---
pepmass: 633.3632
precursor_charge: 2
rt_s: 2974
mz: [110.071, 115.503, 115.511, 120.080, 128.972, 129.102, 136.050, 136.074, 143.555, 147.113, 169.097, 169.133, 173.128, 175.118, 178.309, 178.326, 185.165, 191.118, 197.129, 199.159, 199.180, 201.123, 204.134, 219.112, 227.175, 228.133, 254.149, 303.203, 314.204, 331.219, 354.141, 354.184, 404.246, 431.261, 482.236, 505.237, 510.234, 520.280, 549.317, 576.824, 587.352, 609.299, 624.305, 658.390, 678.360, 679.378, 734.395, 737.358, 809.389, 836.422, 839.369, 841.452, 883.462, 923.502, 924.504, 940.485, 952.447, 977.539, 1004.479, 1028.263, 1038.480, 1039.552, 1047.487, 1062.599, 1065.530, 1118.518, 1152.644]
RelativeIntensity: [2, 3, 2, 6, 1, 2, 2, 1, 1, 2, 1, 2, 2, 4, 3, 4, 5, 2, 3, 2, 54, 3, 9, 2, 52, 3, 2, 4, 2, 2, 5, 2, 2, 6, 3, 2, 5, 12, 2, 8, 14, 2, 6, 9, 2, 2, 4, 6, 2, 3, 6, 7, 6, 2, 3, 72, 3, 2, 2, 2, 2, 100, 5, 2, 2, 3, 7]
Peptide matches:
* ILVGD(-h2o)GAAGVQVGK (85%)
Calculated mass: 1264.7139 Da; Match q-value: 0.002; Measured neutral mass: 1264.712 Da
Annotation: 147.113 (y1 +K); 204.134 (y2 +G); 303.203 (y3 +V); 431.261 (y4 +Q); 587.352 (y6 +GV); 658.390 (y7 +A); 883.462 (y10 +D(-h2o)GA); 940.485 (y11 +G); 1039.552 (y12 +V); 520.280 (y12²⁺); 1152.644 (y13 +L); 576.824 (y13²⁺); 227.175 (b2 +IL); 679.378 (b8); 1062.599 (b12); 129.102 (y1-H2O); 199.180 (a2); 228.133 (internal-VQ)

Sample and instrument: Species in the dataset: Yarrowia lipolytica and Rhodotorula toruloides. Recorded for this sample: strain: IFO0880; material: cells; method: label-free data-dependent acquisition, Orbitrap Fusion Lumos. The digest was prepared with trypsin. Tandem mass spectra were obtained by HCD.